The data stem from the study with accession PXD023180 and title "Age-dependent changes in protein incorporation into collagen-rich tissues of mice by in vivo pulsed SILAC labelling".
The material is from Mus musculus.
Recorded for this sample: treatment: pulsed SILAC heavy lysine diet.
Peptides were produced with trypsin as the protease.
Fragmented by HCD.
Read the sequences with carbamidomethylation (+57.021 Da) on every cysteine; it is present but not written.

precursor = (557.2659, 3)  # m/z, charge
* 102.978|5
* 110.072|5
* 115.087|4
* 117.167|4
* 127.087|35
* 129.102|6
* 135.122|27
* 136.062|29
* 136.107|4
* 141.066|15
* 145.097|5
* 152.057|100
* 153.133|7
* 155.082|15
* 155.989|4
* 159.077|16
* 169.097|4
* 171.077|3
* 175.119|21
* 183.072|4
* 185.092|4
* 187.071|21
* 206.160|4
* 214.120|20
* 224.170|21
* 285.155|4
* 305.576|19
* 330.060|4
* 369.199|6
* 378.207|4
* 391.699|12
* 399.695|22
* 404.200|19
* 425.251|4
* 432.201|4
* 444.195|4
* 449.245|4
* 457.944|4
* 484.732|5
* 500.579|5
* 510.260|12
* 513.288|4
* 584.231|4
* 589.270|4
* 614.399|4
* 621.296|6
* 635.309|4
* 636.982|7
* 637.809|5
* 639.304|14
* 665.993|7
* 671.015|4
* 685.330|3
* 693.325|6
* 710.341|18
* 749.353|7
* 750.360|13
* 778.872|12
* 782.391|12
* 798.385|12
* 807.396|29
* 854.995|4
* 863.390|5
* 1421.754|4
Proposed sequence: ADAGK(+6.02)DANNPAENGDAK(+6.02) (confident)
Modified residues: a heavy SILAC label on K5 and a heavy SILAC label on K17
Formula: C53[13C]12H104N22O29
Precursor mass error: +1.0 ppm
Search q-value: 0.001
Protein match: Non-histone chromosomal protein HMG-17 (Hmgn2, P09602)
Residues: 60-76
Order not shown by the fragments: A1-D2, A3-K5, D6-A7, N13-D15
What each peak is:
* 153.133 = y1
* 224.170 = y2
* 510.260 = y5
* 639.304 = y6
* 710.341 = y7
* 807.396 = y8
* 404.200 = y8++
* 187.071 = b2
* 449.245 = b5
* 635.309 = b7
* 749.353 = b8
* 863.390 = b9
* 432.201 = b9++
* 135.122 = y1-H2O
* 136.107 = y1-NH3
* 206.160 = y2-H2O
* 378.207 = y4-H2O
* 621.296 = y6-H2O
* 159.077 = a2
* 584.231 = internal-PAENGD